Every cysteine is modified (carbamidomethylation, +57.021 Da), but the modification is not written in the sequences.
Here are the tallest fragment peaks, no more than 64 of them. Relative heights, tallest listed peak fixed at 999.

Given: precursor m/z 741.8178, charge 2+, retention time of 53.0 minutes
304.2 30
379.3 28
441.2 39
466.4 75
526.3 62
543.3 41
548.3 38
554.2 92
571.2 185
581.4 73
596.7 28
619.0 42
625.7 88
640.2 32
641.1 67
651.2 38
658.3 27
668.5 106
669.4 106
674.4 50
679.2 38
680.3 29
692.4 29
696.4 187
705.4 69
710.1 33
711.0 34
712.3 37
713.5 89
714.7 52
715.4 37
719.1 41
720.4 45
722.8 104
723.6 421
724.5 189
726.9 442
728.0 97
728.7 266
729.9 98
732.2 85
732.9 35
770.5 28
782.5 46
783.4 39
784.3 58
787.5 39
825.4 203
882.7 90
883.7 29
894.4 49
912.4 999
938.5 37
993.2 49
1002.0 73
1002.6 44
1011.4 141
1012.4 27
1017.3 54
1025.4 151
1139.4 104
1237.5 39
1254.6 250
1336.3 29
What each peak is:
379.3 → y3 +TMK
466.4 → y4 +S
581.4 → y5 +D
696.4 → y6 +D
825.4 → y7 +E
912.4 → y8 +S
1025.4 → y9 +L
1139.4 → y10 +N
1254.6 → y11 +D
692.4 → y12^2 +E
571.2 → b5
658.3 → b6 +S
787.5 → b7 +E
1017.3 → b9 +DD
894.4 → y8-H2O
1237.5 → y11-NH3
441.2 → b4-NH3
554.2 → b5-NH3
543.3 → a5
732.9 → precursor-H2O^2
Candidates, best first:
1) VEDNLSEDDSTMK 99%
Molecular formula: C58H95N15O28S
Precursor error: +1.3 ppm
Intensity explained: 43%
Backbone bonds with an ion: 10 of 12
Source protein: Serine/threonine-protein kinase PTK2/STK2 (PTK2, P47116)
Location: 706-718
Protein's organism: Saccharomyces cerevisiae
Residues whose order the peaks leave open: T11-K13

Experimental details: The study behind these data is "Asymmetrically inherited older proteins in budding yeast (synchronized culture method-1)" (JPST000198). The sample was sourced from Saccharomyces cerevisiae. The study looks for older proteins that are asymmetrically kept by budding yeast mother cells during division. Cells were synchronized in G1 with alpha-factor mating pheromone, then grown through one cycle while newly made proteins were labelled with a stable isotope amino acid. Mother and daughter cells were then separated and analysed in three datasets, each split into fractions. The sample: material: mother cells; treatment: alpha-factor synchronization; time: one cell cycle after G1 release; fraction: fraction 1. Proteins were digested with trypsin. MS instrument: LTQ Orbitrap. Expect fragment mass errors of up to 0.5 m/z.